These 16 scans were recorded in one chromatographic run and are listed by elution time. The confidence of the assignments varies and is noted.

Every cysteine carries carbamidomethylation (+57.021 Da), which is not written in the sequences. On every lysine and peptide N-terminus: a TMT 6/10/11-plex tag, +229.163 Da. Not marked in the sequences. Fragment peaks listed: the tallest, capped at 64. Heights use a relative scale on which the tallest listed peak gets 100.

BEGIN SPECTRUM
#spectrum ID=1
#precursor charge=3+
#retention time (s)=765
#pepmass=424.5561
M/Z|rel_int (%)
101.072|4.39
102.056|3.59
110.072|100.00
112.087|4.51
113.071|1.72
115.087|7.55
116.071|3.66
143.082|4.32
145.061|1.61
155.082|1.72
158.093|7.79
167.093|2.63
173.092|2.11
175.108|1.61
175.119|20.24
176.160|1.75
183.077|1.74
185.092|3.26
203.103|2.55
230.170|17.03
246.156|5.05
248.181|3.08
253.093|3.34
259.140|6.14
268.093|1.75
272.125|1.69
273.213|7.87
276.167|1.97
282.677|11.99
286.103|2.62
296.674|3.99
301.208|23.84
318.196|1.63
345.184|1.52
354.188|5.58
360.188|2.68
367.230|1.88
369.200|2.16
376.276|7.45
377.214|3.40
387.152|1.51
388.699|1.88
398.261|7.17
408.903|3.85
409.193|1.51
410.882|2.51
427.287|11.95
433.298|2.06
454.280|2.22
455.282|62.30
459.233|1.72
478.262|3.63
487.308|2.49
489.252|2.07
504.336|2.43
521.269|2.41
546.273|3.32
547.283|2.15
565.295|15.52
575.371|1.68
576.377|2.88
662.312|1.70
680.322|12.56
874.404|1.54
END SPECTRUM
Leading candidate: APGHDSTTTR
Certainty: very strong
Measured neutral mass: 1270.646 Da; Stretches of unproven order: none
Assigned peaks:
mz,ion
110.072,H immonium
112.087,R-NH3 immonium
155.082,int(PG)
158.093,y1-NH3
175.108,int(TT-CO)
175.119,y1
185.092,int(TT-H2O)
203.103,int(TT)
230.170,intact tag
253.093,int(HD)
259.140,y2-NH3
273.213,a1
276.167,y2
296.674,b4^2+
301.208,b1
345.184,b5-H2O^2+
354.188,b5^2+
360.188,y3-NH3
377.214,y3
388.699,b6-H2O^2+
398.261,b2
409.193,y7^2+
427.287,a3
455.282,b3
478.262,y4
547.283,y5-H2O
565.295,y5
662.312,y6-H2O
680.322,y6
874.404,y8

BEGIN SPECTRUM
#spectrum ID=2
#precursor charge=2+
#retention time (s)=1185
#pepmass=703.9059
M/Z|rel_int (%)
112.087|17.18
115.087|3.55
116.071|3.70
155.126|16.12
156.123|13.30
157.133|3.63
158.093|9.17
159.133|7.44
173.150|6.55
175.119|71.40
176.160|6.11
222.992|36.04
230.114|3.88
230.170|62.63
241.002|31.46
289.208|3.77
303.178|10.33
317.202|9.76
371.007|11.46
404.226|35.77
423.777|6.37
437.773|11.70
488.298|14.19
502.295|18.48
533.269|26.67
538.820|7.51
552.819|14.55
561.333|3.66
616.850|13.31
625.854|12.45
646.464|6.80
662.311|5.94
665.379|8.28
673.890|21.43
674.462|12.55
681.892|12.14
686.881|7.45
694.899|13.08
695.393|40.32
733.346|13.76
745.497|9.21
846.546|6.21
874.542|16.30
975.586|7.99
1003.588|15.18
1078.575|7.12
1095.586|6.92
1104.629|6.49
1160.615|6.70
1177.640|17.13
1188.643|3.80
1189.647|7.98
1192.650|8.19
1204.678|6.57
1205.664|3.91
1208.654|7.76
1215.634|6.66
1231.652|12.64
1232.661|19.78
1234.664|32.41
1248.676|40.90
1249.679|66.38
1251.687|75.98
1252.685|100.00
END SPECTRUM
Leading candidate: SKAEETQR
Certainty: very strong
Measured neutral mass: 1405.797 Da; Stretches of unproven order: none
Assigned peaks:
mz,ion
112.087,R-NH3 immonium
158.093,y1-NH3
175.119,y1
230.170,intact tag
289.208,a1
303.178,y2
317.202,b1
404.226,y3
437.773,b4^2+
502.295,b5^2+
533.269,y4
552.819,b6^2+
616.850,b7^2+
646.464,a2
662.311,y5
674.462,b2
694.899,p-H2O^2+
695.393,p-NH3^2+
733.346,y6
745.497,b3
846.546,a4
874.542,b4
975.586,a5
1003.588,b5
1104.629,b6

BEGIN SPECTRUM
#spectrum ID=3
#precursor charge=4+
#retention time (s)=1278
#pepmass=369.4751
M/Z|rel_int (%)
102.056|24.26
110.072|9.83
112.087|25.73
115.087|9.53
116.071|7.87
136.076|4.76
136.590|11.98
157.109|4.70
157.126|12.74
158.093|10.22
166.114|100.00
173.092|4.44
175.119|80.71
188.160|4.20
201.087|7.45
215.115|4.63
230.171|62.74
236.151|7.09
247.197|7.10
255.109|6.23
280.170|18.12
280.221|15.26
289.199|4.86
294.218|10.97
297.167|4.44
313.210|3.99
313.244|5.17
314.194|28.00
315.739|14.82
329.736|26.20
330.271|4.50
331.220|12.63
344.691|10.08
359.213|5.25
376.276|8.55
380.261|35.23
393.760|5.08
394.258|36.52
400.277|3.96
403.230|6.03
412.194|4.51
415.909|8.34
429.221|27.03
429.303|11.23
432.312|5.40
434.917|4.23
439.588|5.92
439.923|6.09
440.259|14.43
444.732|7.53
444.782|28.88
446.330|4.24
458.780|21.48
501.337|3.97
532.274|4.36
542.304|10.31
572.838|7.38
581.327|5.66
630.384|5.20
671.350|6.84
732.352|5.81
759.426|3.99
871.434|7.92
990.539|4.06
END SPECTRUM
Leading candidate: KAEELDRR
Certainty: very strong
Measured neutral mass: 1473.871 Da; Stretches of unproven order: L5-D6
Assigned peaks:
mz,ion
102.056,E immonium
112.087,R-NH3 immonium
157.109,y1-H2O
158.093,y1-NH3
166.114,y2^2+
173.092,int(AE-CO)
175.119,y1
201.087,int(AE)
215.115,y3-NH3^2+
230.171,intact tag
280.170,y4^2+
294.218,b1^2+
313.210,y2-H2O
314.194,y2-NH3
329.736,b2^2+
331.220,y2
344.691,y5^2+
394.258,b3^2+
429.221,y3-NH3
444.732,y7^2+
458.780,b4^2+
542.304,y4-NH3
572.838,b6^2+
671.350,y5-NH3
871.434,y7-NH3

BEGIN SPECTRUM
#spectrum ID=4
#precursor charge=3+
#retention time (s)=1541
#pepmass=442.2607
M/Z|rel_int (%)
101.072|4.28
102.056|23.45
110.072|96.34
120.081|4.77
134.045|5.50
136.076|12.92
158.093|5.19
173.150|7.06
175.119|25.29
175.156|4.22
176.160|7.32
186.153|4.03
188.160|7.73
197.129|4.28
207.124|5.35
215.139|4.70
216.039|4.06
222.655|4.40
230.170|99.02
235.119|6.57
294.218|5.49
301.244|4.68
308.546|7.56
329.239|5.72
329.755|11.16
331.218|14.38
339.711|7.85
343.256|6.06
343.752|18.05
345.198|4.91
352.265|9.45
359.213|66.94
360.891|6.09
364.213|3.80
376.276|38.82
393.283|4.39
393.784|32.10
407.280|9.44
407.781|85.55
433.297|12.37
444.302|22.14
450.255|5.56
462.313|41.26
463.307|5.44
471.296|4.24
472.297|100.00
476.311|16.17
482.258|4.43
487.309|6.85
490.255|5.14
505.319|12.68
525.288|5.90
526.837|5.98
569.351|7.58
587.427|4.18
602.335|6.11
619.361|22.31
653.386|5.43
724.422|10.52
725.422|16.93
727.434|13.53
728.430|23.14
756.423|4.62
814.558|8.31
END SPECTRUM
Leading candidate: EIPHNEK
Certainty: weak
Other possibilities: ELPHNEK (weak)
I/L variants: identical fragment masses.
Measured neutral mass: 1323.760 Da
Assigned peaks (top candidate):
mz,ion
102.056,E immonium
110.072,H immonium
230.170,intact tag
331.218,a1
359.213,b1
376.276,y1
444.302,a2
472.297,b2
487.309,y2-H2O
505.319,y2
569.351,b3
602.335,y3-NH3
619.361,y3
756.423,y4

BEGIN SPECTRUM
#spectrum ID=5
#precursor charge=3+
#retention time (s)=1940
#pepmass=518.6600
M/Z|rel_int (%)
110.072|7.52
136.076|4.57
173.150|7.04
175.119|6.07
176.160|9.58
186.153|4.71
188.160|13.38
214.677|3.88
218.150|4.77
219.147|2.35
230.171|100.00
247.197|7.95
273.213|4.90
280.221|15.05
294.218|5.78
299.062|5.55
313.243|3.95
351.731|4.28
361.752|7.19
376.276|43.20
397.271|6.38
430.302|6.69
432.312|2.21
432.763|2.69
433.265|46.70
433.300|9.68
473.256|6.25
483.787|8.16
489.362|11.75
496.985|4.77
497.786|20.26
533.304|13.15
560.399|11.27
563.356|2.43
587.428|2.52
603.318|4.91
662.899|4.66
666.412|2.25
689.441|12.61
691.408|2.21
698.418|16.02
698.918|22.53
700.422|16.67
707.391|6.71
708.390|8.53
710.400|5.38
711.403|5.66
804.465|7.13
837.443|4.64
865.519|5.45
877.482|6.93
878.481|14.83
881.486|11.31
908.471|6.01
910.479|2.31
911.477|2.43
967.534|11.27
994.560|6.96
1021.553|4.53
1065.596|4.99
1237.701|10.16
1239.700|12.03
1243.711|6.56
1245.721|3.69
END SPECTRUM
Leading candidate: KYDEAIK
Certainty: strong
Measured neutral mass: 1552.958 Da; Stretches of unproven order: none
Assigned peaks:
mz,ion
136.076,Y immonium
230.171,intact tag
294.218,b1^2+
376.276,y1
433.265,b3^2+
489.362,y2
497.786,b4^2+
533.304,b5^2+
560.399,y3
587.428,b1
689.441,y4
804.465,y5
865.519,b3
967.534,y6
994.560,b4
1065.596,b5

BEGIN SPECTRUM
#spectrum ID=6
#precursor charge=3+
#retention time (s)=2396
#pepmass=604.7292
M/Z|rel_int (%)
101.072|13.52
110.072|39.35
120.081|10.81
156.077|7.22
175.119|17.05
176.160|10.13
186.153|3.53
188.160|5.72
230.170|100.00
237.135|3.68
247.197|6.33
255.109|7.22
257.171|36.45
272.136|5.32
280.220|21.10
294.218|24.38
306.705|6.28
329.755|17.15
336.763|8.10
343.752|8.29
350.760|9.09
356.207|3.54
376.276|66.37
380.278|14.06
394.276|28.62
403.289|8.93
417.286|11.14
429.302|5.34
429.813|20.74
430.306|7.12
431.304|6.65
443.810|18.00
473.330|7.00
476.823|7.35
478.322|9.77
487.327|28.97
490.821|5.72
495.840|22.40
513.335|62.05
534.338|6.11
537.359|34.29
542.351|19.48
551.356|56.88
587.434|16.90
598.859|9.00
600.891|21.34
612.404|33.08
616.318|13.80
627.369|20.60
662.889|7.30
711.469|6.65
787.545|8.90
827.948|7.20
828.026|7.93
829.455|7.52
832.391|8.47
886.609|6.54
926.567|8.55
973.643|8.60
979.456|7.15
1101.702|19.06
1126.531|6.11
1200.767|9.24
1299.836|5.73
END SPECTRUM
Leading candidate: KLSVSQVVHK
Certainty: very strong
Measured neutral mass: 1811.166 Da; Stretches of unproven order: none
Assigned peaks:
mz,ion
101.072,Q immonium
110.072,H immonium
230.170,intact tag
237.135,int(VH)
257.171,y2^2+
294.218,b1^2+
306.705,y3^2+
350.760,b2^2+
376.276,y1
394.276,b3^2+
443.810,b4^2+
478.322,b5-H2O^2+
487.327,b5^2+
513.335,y2
542.351,b6-H2O^2+
551.356,b6^2+
587.434,b1
600.891,b7^2+
612.404,y3
711.469,y4
787.545,b3
886.609,b4
926.567,y6
973.643,b5
1101.702,b6
1200.767,b7
1299.836,b8
Apparently also in the isolation window: KVFFSEGAQANR, charge 3, m/z 604.68; its peaks: y1 175.119, y6 616.318, y8 832.391, y9 979.456, y10 1126.531

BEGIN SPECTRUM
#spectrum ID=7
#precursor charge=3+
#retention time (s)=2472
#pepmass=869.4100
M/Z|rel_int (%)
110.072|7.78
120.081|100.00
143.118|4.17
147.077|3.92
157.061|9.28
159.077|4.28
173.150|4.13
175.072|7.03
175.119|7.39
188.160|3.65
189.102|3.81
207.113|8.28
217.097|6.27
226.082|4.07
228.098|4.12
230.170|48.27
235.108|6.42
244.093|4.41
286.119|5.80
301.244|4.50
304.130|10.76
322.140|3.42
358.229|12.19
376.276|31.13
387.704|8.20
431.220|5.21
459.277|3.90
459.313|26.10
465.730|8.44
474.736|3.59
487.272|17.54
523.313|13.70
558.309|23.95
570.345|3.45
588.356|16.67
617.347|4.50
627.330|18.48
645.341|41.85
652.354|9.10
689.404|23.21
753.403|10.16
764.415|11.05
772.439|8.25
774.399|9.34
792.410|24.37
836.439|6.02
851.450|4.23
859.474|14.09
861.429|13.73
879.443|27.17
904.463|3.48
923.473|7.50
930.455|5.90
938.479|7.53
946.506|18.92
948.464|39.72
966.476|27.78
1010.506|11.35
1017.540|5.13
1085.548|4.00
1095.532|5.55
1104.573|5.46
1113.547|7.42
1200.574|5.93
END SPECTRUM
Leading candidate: QEASFSSFSSSSASSM(ox)TEM(ox)K
Certainty: very strong
Measured neutral mass: 2605.208 Da; Stretches of unproven order: S10-M16
Assigned peaks:
mz,ion
120.081,F immonium
147.077,int(SS-CO)
157.061,int(SS-H2O)
159.077,int(AS)
175.072,int(SS)
207.113,int(SF-CO)
217.097,int(SF-H2O)
230.170,intact tag
235.108,int(SF)
304.130,int(SFS-H2O)
322.140,int(SFS)
358.229,b1
376.276,y1
459.277,a2
459.313,y2-CH4SO
487.272,b2
523.313,y2
558.309,b3
588.356,y3-CH4SO
617.347,a4
627.330,b4-H2O
645.341,b4
652.354,y3
689.404,y4-CH4SO
753.403,y4
764.415,a5
774.399,b5-H2O
792.410,b5
836.439,y5-CH4SO
851.450,a6
861.429,b6-H2O
879.443,b6
923.473,y6-CH4SO
938.479,a7
948.464,b7-H2O
966.476,b7
1010.506,y7-CH4SO
1085.548,a8
1095.532,b8-H2O
1113.547,b8
1200.574,b9

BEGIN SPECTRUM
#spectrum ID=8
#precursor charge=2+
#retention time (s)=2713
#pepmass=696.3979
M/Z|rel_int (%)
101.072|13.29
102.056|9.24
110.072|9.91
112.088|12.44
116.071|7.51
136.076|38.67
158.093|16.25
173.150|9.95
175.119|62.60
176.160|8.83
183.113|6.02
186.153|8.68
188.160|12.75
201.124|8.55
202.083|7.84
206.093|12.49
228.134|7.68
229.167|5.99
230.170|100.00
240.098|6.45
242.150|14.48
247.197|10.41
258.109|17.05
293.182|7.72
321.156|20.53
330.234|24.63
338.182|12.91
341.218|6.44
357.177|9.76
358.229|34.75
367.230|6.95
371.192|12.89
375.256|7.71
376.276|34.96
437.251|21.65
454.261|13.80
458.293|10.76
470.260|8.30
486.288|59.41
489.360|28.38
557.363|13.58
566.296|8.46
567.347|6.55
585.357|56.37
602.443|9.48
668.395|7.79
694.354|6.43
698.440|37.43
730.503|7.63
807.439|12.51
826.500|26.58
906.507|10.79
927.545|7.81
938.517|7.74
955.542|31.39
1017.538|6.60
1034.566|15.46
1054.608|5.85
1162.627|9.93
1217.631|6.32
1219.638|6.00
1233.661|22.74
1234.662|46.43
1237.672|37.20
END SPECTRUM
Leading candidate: QQVLQEVYR
Certainty: very strong
Measured neutral mass: 1390.781 Da; Stretches of unproven order: none
Assigned peaks:
mz,ion
101.072,Q immonium
102.056,E immonium
112.088,R-NH3 immonium
136.076,Y immonium
158.093,y1-NH3
175.119,y1
228.134,int(QV)
230.170,intact tag
240.098,int(QE-H2O)
242.150,int(LQ)
258.109,int(QE)
321.156,y2-NH3
330.234,a1
338.182,y2
341.218,int(QVL)
357.177,int(QEV)
358.229,b1
371.192,int(LQE)
437.251,y3
458.293,a2
470.260,int(VLQE)
486.288,b2
557.363,a3
566.296,y4
567.347,b3-H2O
585.357,b3
694.354,y5
698.440,b4
807.439,y6
826.500,b5
906.507,y7
927.545,a6
938.517,b6-NH3
955.542,b6
1017.538,y8-NH3
1034.566,y8
1054.608,b7

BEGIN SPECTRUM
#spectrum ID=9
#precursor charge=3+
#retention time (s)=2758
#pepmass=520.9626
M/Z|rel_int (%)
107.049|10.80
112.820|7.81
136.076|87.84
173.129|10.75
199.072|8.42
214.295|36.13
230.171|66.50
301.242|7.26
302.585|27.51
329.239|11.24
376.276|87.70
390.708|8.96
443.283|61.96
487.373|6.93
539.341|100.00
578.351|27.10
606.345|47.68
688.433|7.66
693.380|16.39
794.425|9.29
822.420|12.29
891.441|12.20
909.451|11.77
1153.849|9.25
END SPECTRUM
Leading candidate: VNYSESLYK
Certainty: very strong
Measured neutral mass: 1559.866 Da; Stretches of unproven order: none
Assigned peaks:
mz,ion
136.076,Y immonium
230.171,intact tag
301.242,a1
329.239,b1
376.276,y1
443.283,b2
539.341,y2
578.351,a3
606.345,b3
693.380,b4
794.425,a5
822.420,b5
891.441,b6-H2O
909.451,b6

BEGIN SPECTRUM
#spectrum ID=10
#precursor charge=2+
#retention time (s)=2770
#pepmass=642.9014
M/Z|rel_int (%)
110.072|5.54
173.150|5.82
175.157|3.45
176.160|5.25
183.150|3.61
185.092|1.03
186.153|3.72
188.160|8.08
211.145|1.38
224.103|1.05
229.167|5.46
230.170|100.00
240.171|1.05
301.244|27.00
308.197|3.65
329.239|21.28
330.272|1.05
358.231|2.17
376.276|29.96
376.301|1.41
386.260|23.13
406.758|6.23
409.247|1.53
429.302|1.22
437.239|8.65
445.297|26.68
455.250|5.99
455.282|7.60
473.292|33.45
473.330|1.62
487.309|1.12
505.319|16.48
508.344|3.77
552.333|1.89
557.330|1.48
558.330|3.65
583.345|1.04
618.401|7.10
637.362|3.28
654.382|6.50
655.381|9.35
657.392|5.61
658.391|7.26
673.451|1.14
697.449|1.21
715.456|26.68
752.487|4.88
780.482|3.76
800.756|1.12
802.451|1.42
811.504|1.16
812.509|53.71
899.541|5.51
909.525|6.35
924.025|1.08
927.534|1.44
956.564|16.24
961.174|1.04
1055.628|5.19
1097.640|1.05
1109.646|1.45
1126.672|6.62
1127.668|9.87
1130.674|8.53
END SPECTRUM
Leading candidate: VGSPPLEK
Certainty: very strong
Measured neutral mass: 1283.788 Da; Stretches of unproven order: none
Assigned peaks:
mz,ion
183.150,int(PL-CO)
185.092,int(SP)
211.145,int(PL)
230.170,intact tag
301.244,a1
308.197,int(PPL)
329.239,b1
358.231,y4^2+
376.276,y1
386.260,b2
406.758,y5^2+
437.239,int(PPLE)
445.297,a3
455.282,b3-H2O
473.292,b3
487.309,y2-H2O
505.319,y2
552.333,b4-H2O
618.401,y3
697.449,y4-H2O
715.456,y4
752.487,a6
780.482,b6
812.509,y5
899.541,y6
909.525,b7
956.564,y7

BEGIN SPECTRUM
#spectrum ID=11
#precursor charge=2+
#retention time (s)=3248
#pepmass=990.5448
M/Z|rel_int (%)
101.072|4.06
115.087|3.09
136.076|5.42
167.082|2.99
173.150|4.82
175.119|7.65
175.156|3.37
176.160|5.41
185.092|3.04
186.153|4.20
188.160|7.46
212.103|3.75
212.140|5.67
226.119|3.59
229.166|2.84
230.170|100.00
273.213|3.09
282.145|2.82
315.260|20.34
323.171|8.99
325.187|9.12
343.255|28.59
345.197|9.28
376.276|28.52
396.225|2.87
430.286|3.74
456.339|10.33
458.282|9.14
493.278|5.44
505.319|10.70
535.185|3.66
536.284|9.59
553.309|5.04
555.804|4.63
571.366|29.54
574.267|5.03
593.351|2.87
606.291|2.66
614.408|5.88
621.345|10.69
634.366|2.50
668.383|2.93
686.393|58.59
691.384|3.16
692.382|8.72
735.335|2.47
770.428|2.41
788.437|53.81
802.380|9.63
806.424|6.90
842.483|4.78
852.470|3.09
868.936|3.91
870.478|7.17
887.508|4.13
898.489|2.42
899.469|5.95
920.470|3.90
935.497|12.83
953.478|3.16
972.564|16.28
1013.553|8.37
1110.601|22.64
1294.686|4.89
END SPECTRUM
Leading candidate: ILDDPSPPQPGEEK
Certainty: very strong
Measured neutral mass: 1979.075 Da; Stretches of unproven order: P5-S6, P8-Q9
Assigned peaks:
mz,ion
101.072,Q immonium
167.082,int(PS-H2O)
185.092,int(PS)
226.119,int(PQ)
230.170,intact tag
282.145,int(PSP)
315.260,a1
323.171,int(PPQ)
343.255,b1
376.276,y1
456.339,b2
505.319,y2
555.804,y8^2+
571.366,b3
606.291,int(PPQPGE)
634.366,y3
668.383,b4-H2O
686.393,b4
691.384,y4
770.428,y5-H2O
788.437,y5
842.483,a6
852.470,b6-H2O
870.478,b6
898.489,y6-H2O
899.469,y6-NH3
1013.553,y7
1110.601,y8
1294.686,y10

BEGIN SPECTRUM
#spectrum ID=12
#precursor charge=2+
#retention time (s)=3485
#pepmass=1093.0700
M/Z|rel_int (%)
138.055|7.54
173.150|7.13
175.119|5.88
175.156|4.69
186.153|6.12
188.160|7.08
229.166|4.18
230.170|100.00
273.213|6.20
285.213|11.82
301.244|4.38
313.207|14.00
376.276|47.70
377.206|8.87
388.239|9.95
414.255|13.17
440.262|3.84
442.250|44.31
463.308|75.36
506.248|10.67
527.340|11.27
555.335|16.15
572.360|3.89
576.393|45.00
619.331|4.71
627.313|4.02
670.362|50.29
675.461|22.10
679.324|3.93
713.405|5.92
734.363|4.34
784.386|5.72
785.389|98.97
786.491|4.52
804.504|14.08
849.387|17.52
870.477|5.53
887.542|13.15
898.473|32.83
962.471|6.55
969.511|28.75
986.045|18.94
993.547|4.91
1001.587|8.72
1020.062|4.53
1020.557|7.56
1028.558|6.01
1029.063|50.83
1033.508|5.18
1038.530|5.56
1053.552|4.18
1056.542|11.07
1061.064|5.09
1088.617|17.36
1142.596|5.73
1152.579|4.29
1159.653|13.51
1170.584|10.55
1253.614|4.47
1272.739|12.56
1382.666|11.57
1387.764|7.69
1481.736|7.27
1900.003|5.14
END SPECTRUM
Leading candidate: M(ox)EIDDLASNM(ox)EVISK
Certainty: strong
Measured neutral mass: 2184.125 Da; Stretches of unproven order: S8-M10
Assigned peaks:
mz,ion
230.170,intact tag
376.276,y1
377.206,b1
442.250,b2-CH4SO
463.308,y2
506.248,b2
555.335,b3-CH4SO
576.393,y3
619.331,b3
670.362,b4-CH4SO
675.461,y4
734.363,b4
785.389,b5-CH4SO
786.491,y5-H2O
804.504,y5
849.387,b5
887.542,y6-CH4SO
898.473,b6-CH4SO
962.471,b6
969.511,b7-CH4SO
1001.587,y7-CH4SO
1033.508,b7
1056.542,b8-CH4SO
1061.064,p-CH4SO^2+
1088.617,y8-CH4SO
1159.653,y9-CH4SO
1170.584,b9-CH4SO
1272.739,y10-CH4SO
1387.764,y11-CH4SO

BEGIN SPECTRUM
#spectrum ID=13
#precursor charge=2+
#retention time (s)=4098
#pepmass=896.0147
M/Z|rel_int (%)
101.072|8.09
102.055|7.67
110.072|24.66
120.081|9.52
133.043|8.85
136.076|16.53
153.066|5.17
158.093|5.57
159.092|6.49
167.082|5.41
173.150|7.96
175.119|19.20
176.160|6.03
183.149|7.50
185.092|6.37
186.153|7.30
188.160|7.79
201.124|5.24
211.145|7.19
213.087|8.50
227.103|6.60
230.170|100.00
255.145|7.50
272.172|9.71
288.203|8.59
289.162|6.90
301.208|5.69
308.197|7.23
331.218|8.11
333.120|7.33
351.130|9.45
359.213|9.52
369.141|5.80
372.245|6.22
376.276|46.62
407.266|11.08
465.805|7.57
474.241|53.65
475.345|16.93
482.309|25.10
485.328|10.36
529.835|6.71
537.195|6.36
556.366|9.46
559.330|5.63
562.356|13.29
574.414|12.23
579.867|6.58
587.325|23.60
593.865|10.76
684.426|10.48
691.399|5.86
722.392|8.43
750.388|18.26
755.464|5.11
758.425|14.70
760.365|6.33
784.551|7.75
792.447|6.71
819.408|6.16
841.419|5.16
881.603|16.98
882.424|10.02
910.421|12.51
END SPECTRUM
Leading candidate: EDLYCPPIVVK
Certainty: very strong
Measured neutral mass: 1790.015 Da; Stretches of unproven order: P7-I8
Assigned peaks:
mz,ion
102.055,E immonium
133.043,C(cam) immonium
136.076,Y immonium
230.170,intact tag
308.197,int(PPI)
331.218,a1
359.213,b1
376.276,y1
407.266,int(PPIV)
474.241,b2
475.345,y2
559.330,a3
574.414,y3
587.325,b3
722.392,a4
750.388,b4
784.551,y5
881.603,y6
882.424,a5
910.421,b5

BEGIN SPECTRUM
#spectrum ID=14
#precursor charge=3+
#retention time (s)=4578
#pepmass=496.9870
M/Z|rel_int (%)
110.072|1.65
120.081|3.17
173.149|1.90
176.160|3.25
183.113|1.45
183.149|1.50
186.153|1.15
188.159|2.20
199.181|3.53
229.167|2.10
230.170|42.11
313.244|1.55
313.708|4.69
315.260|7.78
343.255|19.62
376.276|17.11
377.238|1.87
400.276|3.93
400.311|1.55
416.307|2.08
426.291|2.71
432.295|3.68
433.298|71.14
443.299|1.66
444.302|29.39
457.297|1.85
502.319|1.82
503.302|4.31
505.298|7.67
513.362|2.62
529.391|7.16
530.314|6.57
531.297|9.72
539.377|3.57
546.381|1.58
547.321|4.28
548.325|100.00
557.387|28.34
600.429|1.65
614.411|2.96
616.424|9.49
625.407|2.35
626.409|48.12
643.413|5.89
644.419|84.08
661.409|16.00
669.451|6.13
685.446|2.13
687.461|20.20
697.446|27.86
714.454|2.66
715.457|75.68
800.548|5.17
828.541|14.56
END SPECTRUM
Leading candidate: LTLSALLDGK
Certainty: weak
Other possibilities: LTLSALIDGK (weak)
I/L variants: identical fragment masses.
Measured neutral mass: 1487.939 Da
Assigned peaks (top candidate):
mz,ion
230.170,intact tag
315.260,a1
343.255,b1
376.276,y1
416.307,a2
426.291,b2-H2O
433.298,y2
444.302,b2
529.391,a3
530.314,y3-H2O
531.297,y3-NH3
539.377,b3-H2O
548.325,y3
557.387,b3
616.424,a4
626.409,b4-H2O
644.419,b4
661.409,y4
687.461,a5
697.446,b5-H2O
715.457,b5
800.548,a6
828.541,b6

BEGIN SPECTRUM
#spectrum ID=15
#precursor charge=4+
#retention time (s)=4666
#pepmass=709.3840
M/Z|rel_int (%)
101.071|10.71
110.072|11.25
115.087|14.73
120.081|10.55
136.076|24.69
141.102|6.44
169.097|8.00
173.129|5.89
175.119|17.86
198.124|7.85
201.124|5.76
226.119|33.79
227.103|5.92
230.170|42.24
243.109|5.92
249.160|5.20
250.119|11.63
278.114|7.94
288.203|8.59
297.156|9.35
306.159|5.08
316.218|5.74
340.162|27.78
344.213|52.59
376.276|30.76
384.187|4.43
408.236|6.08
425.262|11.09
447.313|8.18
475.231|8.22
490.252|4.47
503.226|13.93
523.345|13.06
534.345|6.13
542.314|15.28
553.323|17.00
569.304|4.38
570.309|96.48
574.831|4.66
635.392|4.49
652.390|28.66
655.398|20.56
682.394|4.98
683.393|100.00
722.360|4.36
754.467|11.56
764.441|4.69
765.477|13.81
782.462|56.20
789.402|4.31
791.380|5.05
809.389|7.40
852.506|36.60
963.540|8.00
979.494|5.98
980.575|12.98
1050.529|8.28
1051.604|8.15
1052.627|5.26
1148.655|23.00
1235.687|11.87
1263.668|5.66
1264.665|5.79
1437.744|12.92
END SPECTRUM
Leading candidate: NPELVPQNYISDSPAQSIVQHLR
Certainty: very strong
Measured neutral mass: 2833.507 Da; Stretches of unproven order: P2-E3, P6-I10, S11-D12, A15-Q16
Assigned peaks:
mz,ion
101.071,Q immonium
110.072,H immonium
136.076,Y immonium
141.102,int(PA-CO)
169.097,int(PA)
173.129,int(IS-CO)
175.119,y1
198.124,int(PQ-CO)
201.124,int(IS)
226.119,int(PQ)
227.103,int(PE)
230.170,intact tag
243.109,int(QN)
250.119,int(NY-CO)
278.114,int(NY)
288.203,y2
297.156,int(PAQ)
316.218,a1
340.162,int(PQN)
344.213,b1
384.187,int(SPAQ)
408.236,y3-NH3
425.262,y3
503.226,int(PQNY)
542.314,a3
553.323,y4
570.309,b3
574.831,y10^2+
652.390,y5
655.398,a4
683.393,b4
754.467,a5
765.477,y6
782.462,b5
852.506,y7
963.540,y8-NH3
1051.604,y9
1148.655,y10
1235.687,y11
1437.744,y13

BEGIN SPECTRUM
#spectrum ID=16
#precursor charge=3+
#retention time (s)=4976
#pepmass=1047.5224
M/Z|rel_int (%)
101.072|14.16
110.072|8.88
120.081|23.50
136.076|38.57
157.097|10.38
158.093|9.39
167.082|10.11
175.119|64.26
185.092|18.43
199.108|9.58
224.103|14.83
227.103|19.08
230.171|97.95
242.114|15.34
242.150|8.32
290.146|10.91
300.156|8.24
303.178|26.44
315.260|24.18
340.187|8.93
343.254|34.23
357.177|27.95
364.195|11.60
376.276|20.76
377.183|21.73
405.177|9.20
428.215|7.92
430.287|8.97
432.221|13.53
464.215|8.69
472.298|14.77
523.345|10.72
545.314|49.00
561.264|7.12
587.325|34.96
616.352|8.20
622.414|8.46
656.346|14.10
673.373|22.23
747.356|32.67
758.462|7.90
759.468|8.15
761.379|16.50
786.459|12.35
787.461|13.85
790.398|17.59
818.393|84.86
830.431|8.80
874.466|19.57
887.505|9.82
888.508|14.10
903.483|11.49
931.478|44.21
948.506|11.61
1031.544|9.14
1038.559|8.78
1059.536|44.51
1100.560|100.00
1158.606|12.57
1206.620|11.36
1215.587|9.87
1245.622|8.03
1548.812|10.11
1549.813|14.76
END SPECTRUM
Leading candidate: LEDCALQVSPSGYYLDPELSLEEQR
Certainty: very strong
Measured neutral mass: 3139.545 Da; Stretches of unproven order: S9-L15, P17-E18, S20-L21
Assigned peaks:
mz,ion
101.072,Q immonium
136.076,Y immonium
157.097,int(SP-CO)
158.093,y1-NH3
167.082,int(SP-H2O)
175.119,y1
185.092,int(SP)
199.108,int(PE-CO)
224.103,int(PSG-H2O)
227.103,int(PE)
230.171,intact tag
242.114,int(PSG)
242.150,int(LQ)
303.178,y2
315.260,a1
340.187,int(PEL)
343.254,b1
405.177,int(PSGY)
432.221,y3
472.298,b2
561.264,y4
587.325,b3
747.356,b4
761.379,y6
790.398,a5
818.393,b5
874.466,y7
903.483,a6
931.478,b6
1031.544,a7
1059.536,b7
1100.560,y9
1158.606,b8
1215.587,y10

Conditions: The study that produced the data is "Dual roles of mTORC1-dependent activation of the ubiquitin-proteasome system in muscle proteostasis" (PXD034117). Sample source (organism): Mus musculus. Cleaved with trypsin. Note that the instrument was Q Exactive HF.